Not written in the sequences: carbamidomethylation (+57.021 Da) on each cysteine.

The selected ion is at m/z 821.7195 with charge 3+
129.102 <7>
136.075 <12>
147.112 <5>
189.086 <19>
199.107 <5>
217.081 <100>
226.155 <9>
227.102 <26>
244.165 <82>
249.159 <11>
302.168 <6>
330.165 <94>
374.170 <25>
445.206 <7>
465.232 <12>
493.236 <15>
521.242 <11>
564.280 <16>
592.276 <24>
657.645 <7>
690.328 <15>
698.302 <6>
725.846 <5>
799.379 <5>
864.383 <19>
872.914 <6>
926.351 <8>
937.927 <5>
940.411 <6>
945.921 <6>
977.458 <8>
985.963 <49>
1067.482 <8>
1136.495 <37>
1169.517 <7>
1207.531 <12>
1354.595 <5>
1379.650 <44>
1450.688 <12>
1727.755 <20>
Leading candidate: SELYPEFFAPLTQNQSHDDPK 99%
Modified residues: none | Molecular formula: C111H159N27O37 | Calculated mass: 2462.1390 Da | Mass error: -1.0 ppm | Backbone bonds with an ion: 12 of 20 | Organism: Homo sapiens | Neutral mass: 2462.137 Da | Order taken from the database: S1-E2, P5-E6, P10-L11, T12-Q13, N14-Q15, S16-D19
Peak identities: 129.102: y1-H2O, 136.075: imm. Y, 147.112: y1, 189.086: a2, 199.107: internal-PE-CO, 217.081: b2, 226.155: y2-H2O, 227.102: internal-PE, 244.165: y2, 302.168: a3, 330.165: b3, 374.170: internal-PEF, 592.276: internal-PEFFA, 690.328: y12 2+, 698.302: y6, 725.846: y13 2+, 799.379: y14 2+, 872.914: y15 2+, 940.411: y8, 977.458: y17-NH3 2+, 985.963: y17 2+, 1169.517: y10, 1379.650: y12, 1450.688: y13

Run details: The origin of the sample is Homo sapiens. Fragmentation by HCD.